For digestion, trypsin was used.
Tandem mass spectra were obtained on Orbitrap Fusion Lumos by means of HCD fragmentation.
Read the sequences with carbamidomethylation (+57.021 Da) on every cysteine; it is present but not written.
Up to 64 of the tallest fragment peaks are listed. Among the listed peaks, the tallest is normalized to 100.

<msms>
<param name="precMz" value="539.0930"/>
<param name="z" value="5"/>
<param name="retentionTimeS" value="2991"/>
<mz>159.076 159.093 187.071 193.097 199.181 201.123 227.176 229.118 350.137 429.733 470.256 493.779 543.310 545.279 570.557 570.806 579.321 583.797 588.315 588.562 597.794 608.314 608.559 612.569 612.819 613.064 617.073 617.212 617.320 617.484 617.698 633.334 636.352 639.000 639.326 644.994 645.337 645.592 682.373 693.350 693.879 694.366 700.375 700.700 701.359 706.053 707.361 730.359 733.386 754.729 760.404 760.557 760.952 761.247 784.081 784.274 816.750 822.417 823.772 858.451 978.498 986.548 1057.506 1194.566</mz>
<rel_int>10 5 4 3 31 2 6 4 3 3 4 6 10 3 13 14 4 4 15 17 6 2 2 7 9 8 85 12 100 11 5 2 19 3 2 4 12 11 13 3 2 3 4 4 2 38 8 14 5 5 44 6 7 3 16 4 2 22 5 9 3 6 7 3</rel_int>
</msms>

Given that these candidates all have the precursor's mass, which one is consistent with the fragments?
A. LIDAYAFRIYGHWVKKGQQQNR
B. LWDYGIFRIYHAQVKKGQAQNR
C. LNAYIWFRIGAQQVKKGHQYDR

Choice A, LIDAYAFRIYGHWVKKGQQQNR.

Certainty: 99%
Fragment assignments: 159.09 imm W, 199.18 a2+, 227.18 b2+, 350.14 internal-DAY, 429.73 y7++, 470.26 y11+++, 493.78 y8++, 543.31 y9++, 545.28 y4+, 633.33 b11-H2O++, 636.35 y10++, 682.37 y16+++, 706.05 y17+++, 730.36 y6+, 733.39 y12++, 760.40 y18+++, 784.08 y19+++, 822.42 y20+++, 858.45 y7+, 986.55 y8+